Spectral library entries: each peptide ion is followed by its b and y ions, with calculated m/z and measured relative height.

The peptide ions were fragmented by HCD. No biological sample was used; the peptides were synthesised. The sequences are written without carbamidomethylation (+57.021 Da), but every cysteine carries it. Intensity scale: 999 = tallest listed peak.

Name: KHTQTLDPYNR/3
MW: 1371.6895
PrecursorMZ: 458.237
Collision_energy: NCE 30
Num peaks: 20
175.119 54 y1
184.108 2 b3++
226.616 2 y3++
266.161 57 b2
275.143 280 y4++
289.162 51 y2
298.661 25 b5++
332.656 25 y5++
355.203 17 b6++
367.209 28 b3
412.717 81 b7++
452.225 176 y3
495.267 24 b4
549.278 999 y4
596.315 71 b5
664.305 181 y5
709.399 17 b6
777.389 27 y6
824.426 42 b7
878.437 8 y7

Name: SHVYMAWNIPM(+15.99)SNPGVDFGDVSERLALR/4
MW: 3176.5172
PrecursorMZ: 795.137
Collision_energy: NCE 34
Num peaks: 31
175.119 230 y1
225.098 240 b2
288.203 27 y2
314.716 18 y5++
324.167 286 b3
345.157 27 b6++
359.240 17 y3
438.197 23 b7++
472.288 202 y8++
487.230 179 b4
495.219 40 b8++
544.290 91 y15+++
558.312 19 y10++
582.304 18 y16+++
618.270 204 b5
628.425 36 y5
631.846 486 y11++
689.308 517 b6
692.677 403 y19+++
738.894 62 y13++
767.405 148 y14++
815.931 999 y15++
872.952 126 y16++
875.387 222 b7
916.469 356 y17++
943.568 106 y8
989.430 421 b8
989.986 90 y18++
1038.513 611 y19++
1102.514 157 b9
1262.685 79 y11

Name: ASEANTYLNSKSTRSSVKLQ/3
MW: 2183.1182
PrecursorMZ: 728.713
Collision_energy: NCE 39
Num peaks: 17
147.076 999 y1
159.076 354 b2
260.160 323 y2
288.119 297 b3
359.156 79 b4
388.255 198 y3
503.288 38 y9++
667.873 111 y12++
724.415 120 y13++
817.489 71 y7
913.492 56 y16++
918.537 101 y8
1005.569 203 y9
1133.664 116 y10
1220.696 194 y11
1334.739 291 y12
1447.823 137 y13

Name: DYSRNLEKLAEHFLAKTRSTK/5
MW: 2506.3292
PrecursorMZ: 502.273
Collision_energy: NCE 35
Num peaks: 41
147.113 719 y1
248.160 45 y2
261.619 20 b4++
279.098 184 b2
296.674 50 y5++
318.640 65 b5++
335.193 39 y3
351.213 328 y9+++
360.722 247 y6++
366.130 19 b3
375.182 58 b6++
396.240 710 y7++
396.900 318 y10+++
439.704 25 b7++
439.914 45 y11+++
452.782 999 y8++
463.593 288 y12+++
486.244 408 b12+++
491.294 89 y4
501.288 583 y13+++
522.231 62 b4
526.317 897 y9++
535.267 60 b13+++
543.986 293 y14+++
560.293 106 b9++
587.000 48 y15+++
592.341 437 y5
594.846 380 y10++
595.812 276 b10++
636.274 308 b5
659.367 195 y11++
660.333 169 b11++
694.886 492 y12++
728.863 471 b12++
749.358 160 b6
751.428 360 y13++
791.473 336 y7
815.475 59 y14++
878.400 198 b7
904.557 99 y8
1051.626 45 y9

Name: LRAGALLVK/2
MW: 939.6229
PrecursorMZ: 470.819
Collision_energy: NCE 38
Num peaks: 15
147.113 419 y1
235.148 6 b5++
246.181 143 y2
270.192 39 b2
291.690 12 b6++
341.230 7 b3
359.265 16 y3
398.251 15 b4
414.277 5 y8++
469.288 278 b5
582.372 999 b6
600.408 8 y6
671.445 13 y7
695.456 716 b7
794.525 56 b8

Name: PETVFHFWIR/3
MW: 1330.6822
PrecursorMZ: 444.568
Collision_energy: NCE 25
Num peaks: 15
175.119 158 y1
227.103 317 b2
288.203 107 y2
311.179 165 y4++
356.177 316 b6++
379.708 244 y5++
453.243 354 y6++
474.282 415 y3
502.777 237 y7++
553.301 999 y8++
574.287 115 b5
617.822 606 y9++
621.351 614 y4
758.410 268 y5
905.478 136 y6

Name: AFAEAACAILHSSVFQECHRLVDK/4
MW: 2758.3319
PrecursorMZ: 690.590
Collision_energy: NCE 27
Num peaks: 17
147.113 107 y1
219.113 690 b2
262.140 77 y2
290.150 153 b3
419.193 76 b4
490.230 53 b5
733.698 105 y18+++
757.377 292 y19+++
781.056 464 y20+++
802.896 109 y13++
824.070 453 y21+++
847.749 999 y22+++
871.426 132 y14++
927.968 101 y15++
984.510 139 y16++
1020.028 78 y17++
1100.043 83 y18++

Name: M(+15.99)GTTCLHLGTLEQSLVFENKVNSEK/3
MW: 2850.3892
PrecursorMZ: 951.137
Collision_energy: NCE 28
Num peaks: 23
147.113 155 y1
205.064 219 b2
477.230 248 y4
544.747 131 b10++
547.777 250 y9++
576.299 270 y5
597.312 157 y10++
665.810 208 b12++
704.394 130 y6
729.839 174 b13++
773.355 414 b14++
817.333 147 b7
818.437 289 y7
947.479 378 y8
961.497 227 y17++
1018.039 157 y18++
1086.568 322 y19++
1094.548 999 y9
1193.616 501 y10
1306.700 203 y11
1330.613 224 b12
1393.732 296 y12
1658.788 102 b15

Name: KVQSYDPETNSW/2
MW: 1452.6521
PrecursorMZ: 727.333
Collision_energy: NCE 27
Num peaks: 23
205.097 420 y1
228.171 41 b2
292.129 633 y2
356.229 155 b3
406.172 77 y3
409.706 24 b7++
443.261 51 b4
474.227 22 b8++
507.220 85 y4
524.751 51 b9++
581.772 18 b10++
606.325 218 b5
625.288 285 b11++
721.352 999 b6
733.315 336 y6
818.404 33 b7
848.342 84 y7
947.447 539 b8
1048.495 341 b9
1098.438 24 y9
1162.537 357 b10
1226.496 22 y10
1249.570 299 b11

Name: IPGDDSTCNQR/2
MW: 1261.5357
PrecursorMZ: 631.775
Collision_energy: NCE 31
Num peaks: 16
175.119 18 y1
211.144 20 b2
268.166 2 b3
303.178 10 y2
383.193 3 b4
417.220 16 y3
498.219 12 b5
526.707 8 y9++
575.233 999 y10++
577.251 37 y4
678.299 33 y5
765.331 88 y6
880.358 51 y7
995.385 36 y8
1052.406 190 y9
1149.459 68 y10